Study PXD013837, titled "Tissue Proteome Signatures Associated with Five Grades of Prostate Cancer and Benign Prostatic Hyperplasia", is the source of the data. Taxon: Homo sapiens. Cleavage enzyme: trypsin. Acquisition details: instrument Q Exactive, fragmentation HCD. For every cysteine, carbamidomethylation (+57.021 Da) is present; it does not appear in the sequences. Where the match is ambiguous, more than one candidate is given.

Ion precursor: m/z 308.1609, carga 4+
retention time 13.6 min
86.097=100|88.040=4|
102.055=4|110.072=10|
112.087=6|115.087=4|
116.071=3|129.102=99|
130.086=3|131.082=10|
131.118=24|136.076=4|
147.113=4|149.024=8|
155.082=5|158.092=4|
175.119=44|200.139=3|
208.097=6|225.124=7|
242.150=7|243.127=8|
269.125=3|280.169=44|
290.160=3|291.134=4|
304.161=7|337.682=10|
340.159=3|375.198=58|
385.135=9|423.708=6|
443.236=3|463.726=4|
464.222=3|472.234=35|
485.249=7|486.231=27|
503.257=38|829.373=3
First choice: SAKPGDDVRER
Match confidence: near certain
Other possibilities: nothing close
Modifications: none; Molecular formula: C49H84N18O19; Calculated monoisotopic mass: 1228.6160 Da; Error: -1.2 ppm; Matched intensity: 34%; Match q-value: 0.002; Organism: Homo sapiens; Neutral mass: 1228.614 Da
Interpreted peaks: 175.119 [y1] | 280.169 [y4++] | 472.234 [y8++] | 486.231 [int. DDVR] | 131.082 [a2] | 337.682 [y5++] | 385.135 [int. PGDD] | 304.161 [y2] | 423.708 [y7++] | 112.087 [imm(R-NH3)] | 102.055 [imm(E)] | 158.092 [y1-NH3] | 88.040 [imm(D)] | 829.373 [y7-NH3] | 443.236 [y3-NH3]